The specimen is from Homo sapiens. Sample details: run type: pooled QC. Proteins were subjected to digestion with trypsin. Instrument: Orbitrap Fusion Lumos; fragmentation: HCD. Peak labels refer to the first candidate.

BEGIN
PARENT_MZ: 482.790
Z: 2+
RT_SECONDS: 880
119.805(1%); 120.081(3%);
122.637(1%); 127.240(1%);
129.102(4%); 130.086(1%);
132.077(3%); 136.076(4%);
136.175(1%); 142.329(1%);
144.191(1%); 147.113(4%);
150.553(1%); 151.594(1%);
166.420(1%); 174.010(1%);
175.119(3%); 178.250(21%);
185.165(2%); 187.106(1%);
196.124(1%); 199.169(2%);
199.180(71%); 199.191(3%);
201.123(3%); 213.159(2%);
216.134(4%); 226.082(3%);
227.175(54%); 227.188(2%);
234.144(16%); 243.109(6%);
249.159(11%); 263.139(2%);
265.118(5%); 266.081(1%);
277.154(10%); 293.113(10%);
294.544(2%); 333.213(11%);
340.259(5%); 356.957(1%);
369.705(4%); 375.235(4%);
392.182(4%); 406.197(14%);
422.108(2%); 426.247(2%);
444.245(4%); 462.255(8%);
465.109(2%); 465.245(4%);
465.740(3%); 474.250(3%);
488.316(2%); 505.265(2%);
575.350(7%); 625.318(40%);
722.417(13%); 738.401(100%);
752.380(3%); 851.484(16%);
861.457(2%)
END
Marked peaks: none
Possible peptides: unknown
Measured neutral mass: 963.565 Da